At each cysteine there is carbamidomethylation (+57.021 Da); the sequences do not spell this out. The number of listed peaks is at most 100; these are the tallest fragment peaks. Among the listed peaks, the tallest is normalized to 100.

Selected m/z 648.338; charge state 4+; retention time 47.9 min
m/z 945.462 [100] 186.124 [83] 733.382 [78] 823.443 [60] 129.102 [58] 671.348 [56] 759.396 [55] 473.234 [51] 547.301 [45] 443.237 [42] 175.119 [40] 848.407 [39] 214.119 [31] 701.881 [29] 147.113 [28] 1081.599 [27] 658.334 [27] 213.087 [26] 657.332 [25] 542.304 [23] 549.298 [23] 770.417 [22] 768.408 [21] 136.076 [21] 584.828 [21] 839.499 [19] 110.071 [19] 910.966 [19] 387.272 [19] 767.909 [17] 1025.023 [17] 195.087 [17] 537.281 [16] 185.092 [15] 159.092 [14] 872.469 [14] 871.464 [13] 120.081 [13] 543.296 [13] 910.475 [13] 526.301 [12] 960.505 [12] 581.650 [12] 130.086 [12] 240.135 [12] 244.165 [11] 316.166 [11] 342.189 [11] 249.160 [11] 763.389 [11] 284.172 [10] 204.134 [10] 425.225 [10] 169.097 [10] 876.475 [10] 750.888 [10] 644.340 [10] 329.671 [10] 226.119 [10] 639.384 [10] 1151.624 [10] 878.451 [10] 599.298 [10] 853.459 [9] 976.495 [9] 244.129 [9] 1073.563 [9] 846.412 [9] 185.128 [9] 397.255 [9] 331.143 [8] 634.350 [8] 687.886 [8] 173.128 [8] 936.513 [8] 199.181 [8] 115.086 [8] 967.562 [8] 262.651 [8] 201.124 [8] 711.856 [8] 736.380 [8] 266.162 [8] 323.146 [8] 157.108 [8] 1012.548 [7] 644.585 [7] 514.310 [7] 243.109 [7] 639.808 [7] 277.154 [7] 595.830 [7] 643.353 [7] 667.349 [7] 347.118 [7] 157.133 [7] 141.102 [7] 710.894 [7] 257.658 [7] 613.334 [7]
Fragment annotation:
- 175.119: y1 +R
- 387.272: y3 +LV
- 547.301: y4 +C
- 733.382: y5 +W
- 848.407: y6 +D
- 945.462: y7 +P
- 473.234: y7²⁺
- 1073.563: y8 +K
- 537.281: y8²⁺
- 711.856: y11²⁺ +PHD
- 910.966: y14²⁺ +LER
- 960.505: y15²⁺ +V
- 1025.023: y16²⁺ +E
- 342.189: b3 +RGQ
- 443.237: b4 +T
- 542.304: b5 +V
- 671.348: b6 +E
- 770.417: b7 +V
- 1012.548: b9 +LE
- 584.828: b10²⁺ +R
- 701.881: b12²⁺ +PH
- 759.396: b13²⁺ +D
- 823.443: b14²⁺ +K
- 549.298: b14³⁺
- 581.650: b15³⁺ +P
- 157.108: y1-H2O
- 425.225: b4-H2O
- 262.651: b5-H2O²⁺
- 1151.624: b10-NH3
- 750.888: b13-NH3²⁺
- 514.310: a5
- 643.353: a6
- 173.128: TV-CO internal
- 185.092: PD-CO internal
- 201.124: TV internal
- 213.087: PD internal
- 244.129: DK internal
- 347.118: WC internal
- 110.071: imm(H)
- 159.092: imm(W)
Peptide: RGQTVEVLERPHDKPDWCLVR
Match probability: 99%
Lower-ranked matches: none close
PTMs: only the fixed ones
Formula: C112H180N36O33S
Calculated mass: 2589.3234 Da
Explained intensity: 54%
Backbone bonds with an ion: 15 of 20
Organism: Homo sapiens
Neutral mass: 2589.323 Da

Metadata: Species: Homo sapiens. The sample: clinical group: histologically normal; time: adult; material: frontal cortex; extract: basic reversed-phase peptide fractionation; method: basic reversed-phase fractionation, LTQ Orbitrap Elite; fraction: 09. Proteins were proteolysed with trypsin. Fragmentation was done with HCD.